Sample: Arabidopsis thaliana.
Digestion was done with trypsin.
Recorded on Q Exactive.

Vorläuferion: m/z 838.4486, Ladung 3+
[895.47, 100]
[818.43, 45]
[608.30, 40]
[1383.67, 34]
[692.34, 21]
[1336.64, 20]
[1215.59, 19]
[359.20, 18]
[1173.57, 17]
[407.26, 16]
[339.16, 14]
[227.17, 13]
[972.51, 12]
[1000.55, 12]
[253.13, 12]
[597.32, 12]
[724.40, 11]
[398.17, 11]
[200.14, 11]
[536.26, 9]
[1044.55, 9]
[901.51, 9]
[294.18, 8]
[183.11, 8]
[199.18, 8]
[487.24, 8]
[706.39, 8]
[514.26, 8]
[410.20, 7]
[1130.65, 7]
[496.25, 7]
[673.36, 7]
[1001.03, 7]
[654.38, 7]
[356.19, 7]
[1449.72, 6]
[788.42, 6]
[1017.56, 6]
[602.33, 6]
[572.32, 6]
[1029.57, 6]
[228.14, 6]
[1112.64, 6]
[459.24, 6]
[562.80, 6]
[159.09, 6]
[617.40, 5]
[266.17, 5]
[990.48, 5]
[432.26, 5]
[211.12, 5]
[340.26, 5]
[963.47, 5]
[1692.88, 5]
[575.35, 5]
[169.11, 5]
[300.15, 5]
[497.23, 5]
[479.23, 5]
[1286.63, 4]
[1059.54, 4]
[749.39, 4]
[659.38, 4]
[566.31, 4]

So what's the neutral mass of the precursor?
2512.324 Da, obtained as 3 × (m/z − 1.00728).

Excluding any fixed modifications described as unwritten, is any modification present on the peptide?
No reportable modification.

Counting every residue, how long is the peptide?
24 amino acid residues.

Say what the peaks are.
Imm-W = 159.09, a2 = 200.14, b2 = 228.14, y2 = 253.13, int. PPV = 294.18, b3-NH3 = 339.16, b3 = 356.19, int. PQGD = 398.17, int. LPPV = 407.26, b4-NH3 = 410.20, b5-H2O = 496.25, b5-NH3 = 497.23, b5 = 514.26, y4 = 536.26, int. PPVLPA = 575.35, y11 2+ = 608.30, int. PLPPVL = 617.40, y13 2+ = 692.34, b7-H2O = 706.39, b7 = 724.40, y7 = 818.43, y17 2+ = 895.47, y9 = 990.48, y19 2+ = 1000.55, b10 = 1017.56, b11-H2O = 1112.64, b11 = 1130.65, y11 = 1215.59, y12 = 1286.63, y13 = 1383.67, y16 = 1692.88

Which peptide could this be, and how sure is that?
QVQASPLPPVLPAPQGDPGKPWPH
How sure: confident

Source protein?
La-related protein 1A (LARP1A, Q940X9), residues 175 to 198 (not unique: other genes encoding it, 4).

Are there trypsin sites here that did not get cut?
No.

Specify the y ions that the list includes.
y2, y4, y7, y9, y11, y12, y13, y16, y17 and y19.

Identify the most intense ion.
Identity of m/z 895.47: y17 2+ - the last 17 residues (PPVLPAPQGDPGKPWPH), charge 2+.